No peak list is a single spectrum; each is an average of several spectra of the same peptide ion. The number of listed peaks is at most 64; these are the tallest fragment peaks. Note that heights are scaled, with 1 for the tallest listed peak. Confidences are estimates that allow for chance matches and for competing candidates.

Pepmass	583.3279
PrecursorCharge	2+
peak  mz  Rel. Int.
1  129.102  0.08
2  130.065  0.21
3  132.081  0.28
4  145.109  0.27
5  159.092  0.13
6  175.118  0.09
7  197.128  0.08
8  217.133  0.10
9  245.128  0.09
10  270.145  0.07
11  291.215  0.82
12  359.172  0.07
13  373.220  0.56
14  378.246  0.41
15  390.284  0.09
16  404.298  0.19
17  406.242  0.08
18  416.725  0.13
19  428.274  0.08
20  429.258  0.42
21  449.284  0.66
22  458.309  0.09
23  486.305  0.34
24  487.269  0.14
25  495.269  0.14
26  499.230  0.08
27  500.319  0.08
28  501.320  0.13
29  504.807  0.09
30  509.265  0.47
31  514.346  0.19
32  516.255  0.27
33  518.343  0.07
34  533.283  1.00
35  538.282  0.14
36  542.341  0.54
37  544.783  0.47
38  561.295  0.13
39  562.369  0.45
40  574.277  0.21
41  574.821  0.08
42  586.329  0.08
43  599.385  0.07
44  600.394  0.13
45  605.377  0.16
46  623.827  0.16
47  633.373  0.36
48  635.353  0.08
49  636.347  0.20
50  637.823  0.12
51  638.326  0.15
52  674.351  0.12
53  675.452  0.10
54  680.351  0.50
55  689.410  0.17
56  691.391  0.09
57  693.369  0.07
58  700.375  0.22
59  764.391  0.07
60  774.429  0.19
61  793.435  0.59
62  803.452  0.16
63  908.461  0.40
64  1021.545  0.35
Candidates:
#1 (+144.10)-LDLFPFNR	99%
Mods: an iTRAQ 4-plex tag on the N-terminus
Theoretical neutral mass: 1164.6413 Da
Labelled peaks: cleaved tag 145.11, y1 175.12, internal PFN 359.17, b2 373.22, a3 458.31, b3 486.31, y4-NH3 516.26, y4 533.28, a4 605.38, b4 633.37, y5 680.35, y6 793.44, y7 908.46

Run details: The sample material stems from Plasmodium falciparum. Fragmentation was carried out by HCD.